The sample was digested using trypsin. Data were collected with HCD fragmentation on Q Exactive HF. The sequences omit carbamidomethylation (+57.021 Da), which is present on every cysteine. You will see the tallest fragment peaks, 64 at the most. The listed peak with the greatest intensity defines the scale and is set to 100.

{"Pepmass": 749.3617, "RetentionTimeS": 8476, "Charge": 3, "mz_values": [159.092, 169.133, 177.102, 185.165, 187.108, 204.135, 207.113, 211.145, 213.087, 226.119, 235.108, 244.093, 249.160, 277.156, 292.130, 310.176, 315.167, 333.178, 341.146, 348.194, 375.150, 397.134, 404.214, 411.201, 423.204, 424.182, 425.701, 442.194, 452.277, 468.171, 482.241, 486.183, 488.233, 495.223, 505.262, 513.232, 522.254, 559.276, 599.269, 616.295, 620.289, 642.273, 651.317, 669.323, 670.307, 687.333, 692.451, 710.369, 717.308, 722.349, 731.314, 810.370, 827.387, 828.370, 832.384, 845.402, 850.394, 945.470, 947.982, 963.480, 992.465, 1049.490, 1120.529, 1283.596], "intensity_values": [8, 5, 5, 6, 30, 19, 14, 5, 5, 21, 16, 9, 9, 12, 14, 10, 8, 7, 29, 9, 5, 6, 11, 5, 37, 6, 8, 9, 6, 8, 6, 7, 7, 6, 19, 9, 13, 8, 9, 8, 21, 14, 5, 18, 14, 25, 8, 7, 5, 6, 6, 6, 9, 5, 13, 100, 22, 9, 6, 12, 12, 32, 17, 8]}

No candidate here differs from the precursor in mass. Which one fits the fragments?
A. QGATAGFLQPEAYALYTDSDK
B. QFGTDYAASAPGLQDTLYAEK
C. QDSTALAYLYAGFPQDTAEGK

C fits best. How many b and y ions match? 0 for A, 0 for B and 16 for C.

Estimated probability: 99%
Matched peaks: 187.108 -> y2-NH3; 204.135 -> y2; 207.113 -> int AY-CO; 226.119 -> int PQ; 235.108 -> int AY; 244.093 -> b2; 249.160 -> int YL-CO; 277.156 -> int YL; 292.130 -> int YAG; 315.167 -> y3-H2O; 333.178 -> y3; 341.146 -> int PQD; 348.194 -> int LAY; 375.150 -> int DSTA; 404.214 -> y4; 423.204 -> y8++; 442.194 -> int PQDT; 486.183 -> b5-NH3; 488.233 -> y5-NH3; 505.262 -> y5; 513.232 -> int PQDTA; 599.269 -> b6-NH3; 616.295 -> b6; 620.289 -> y6; 642.273 -> int PQDTAE; 669.323 -> b7-H2O; 670.307 -> b7-NH3; 687.333 -> b7; 827.387 -> y8-H2O; 828.370 -> y8-NH3; 832.384 -> b8-H2O; 845.402 -> y8; 850.394 -> b8; 945.470 -> b9-H2O; 963.480 -> b9; 992.465 -> y9; 1049.490 -> y10; 1120.529 -> y11; 1283.596 -> y12